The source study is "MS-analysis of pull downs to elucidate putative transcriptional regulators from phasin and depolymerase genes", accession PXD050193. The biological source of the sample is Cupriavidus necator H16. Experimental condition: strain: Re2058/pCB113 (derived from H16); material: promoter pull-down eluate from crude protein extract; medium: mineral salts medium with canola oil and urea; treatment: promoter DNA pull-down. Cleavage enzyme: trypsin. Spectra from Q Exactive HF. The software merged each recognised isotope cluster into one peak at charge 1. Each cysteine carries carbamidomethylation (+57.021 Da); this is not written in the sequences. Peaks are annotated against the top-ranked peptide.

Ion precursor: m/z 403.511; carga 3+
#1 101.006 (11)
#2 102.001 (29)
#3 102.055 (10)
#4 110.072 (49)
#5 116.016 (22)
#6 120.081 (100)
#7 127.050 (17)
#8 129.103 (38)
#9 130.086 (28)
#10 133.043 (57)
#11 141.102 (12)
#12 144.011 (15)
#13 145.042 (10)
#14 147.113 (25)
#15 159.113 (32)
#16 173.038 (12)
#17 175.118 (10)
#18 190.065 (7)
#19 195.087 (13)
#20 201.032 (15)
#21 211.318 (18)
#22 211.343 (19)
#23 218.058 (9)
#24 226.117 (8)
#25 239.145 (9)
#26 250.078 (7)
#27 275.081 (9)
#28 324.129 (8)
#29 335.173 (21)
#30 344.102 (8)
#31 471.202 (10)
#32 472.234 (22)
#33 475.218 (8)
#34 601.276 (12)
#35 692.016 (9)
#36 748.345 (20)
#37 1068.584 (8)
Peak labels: {"102.055": "Imm-E", "110.072": "Imm-H", "120.081": "Imm-F", "129.103": "y1-H2O", "130.086": "y1-NH3", "133.043": "a1", "147.113": "y1", "190.065": "a2", "195.087": "int. HG", "218.058": "b2", "275.081": "b3", "324.129": "int. EHG", "335.173": "y3", "344.102": "b4-H2O", "471.202": "int. FEHG", "472.234": "y4", "601.276": "y5", "748.345": "y6"}
Top hit: CGGSVFEHGMK
Estimated probability: 99%
PTMs: only the fixed ones | Elemental formula: C50H77N15O16S2 | Theoretical neutral mass: 1207.5114 Da | Matched intensity: 62% | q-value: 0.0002 | From protein: DNA topoisomerase (topB, Q0K5G1) | Residues: 736-746 | Protein's organism: Cupriavidus necator | Measured neutral mass: 1207.511 Da